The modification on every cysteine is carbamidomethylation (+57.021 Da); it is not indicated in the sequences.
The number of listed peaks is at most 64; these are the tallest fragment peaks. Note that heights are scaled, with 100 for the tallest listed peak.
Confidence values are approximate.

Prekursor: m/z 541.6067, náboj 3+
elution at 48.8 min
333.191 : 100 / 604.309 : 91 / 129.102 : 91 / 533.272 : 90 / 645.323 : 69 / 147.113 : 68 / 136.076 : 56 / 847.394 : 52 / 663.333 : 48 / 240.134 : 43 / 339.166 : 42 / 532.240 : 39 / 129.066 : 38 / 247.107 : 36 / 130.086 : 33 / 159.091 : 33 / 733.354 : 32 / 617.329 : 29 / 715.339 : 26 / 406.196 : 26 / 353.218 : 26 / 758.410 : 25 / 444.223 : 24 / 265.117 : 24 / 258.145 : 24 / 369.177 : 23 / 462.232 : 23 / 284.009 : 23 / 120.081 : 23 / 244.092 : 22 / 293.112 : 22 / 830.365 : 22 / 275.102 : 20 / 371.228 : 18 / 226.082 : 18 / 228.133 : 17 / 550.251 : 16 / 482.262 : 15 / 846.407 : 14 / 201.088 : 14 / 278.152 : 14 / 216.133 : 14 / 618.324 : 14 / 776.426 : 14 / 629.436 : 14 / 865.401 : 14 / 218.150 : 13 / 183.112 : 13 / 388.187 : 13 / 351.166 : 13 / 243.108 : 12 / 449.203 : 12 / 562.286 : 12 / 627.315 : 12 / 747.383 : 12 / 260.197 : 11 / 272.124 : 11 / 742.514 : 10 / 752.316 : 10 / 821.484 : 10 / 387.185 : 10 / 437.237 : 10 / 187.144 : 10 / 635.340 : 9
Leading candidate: EKEYLLNQ(deam)AAEWK, probability 95%
PTMs: deamidation on Q8 | Molecular formula: C74H111N17O24 | Mass error: -0.3 ppm | Backbone bonds with an ion: 12 of 12 | Observed mass: 1621.798 Da
Matched peaks: 147.113: y1 | 333.191: y2 | 462.232: y3 | 533.272: y4 | 604.309: y5 | 733.354: y6 | 847.394: y7 | 747.383: y12^2 | 258.145: b2 | 387.185: b3 | 550.251: b4 | 663.333: b5 | 776.426: b6 | 129.102: y1-18 | 130.086: y1-17 | 444.223: y3-18 | 715.339: y6-18 | 830.365: y7-17 | 240.134: b2-18 | 369.177: b3-18 | 532.240: b4-18 | 645.323: b5-18 | 758.410: b6-18 | 635.340: a5 | 201.088: int Q(deam)A | 228.133: int LN | 244.092: int NQ(deam) | 265.117: int EY-28 | 272.124: int Q(deam)AA | 275.102: int EY-18 | 293.112: int EY | 388.187: int EYL-18 | 406.196: int EYL | 136.076: Y immonium | 159.091: W immonium

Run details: The material is from Homo sapiens. The peptides come from proteins digested with trypsin. Ion dissociation was performed by HCD.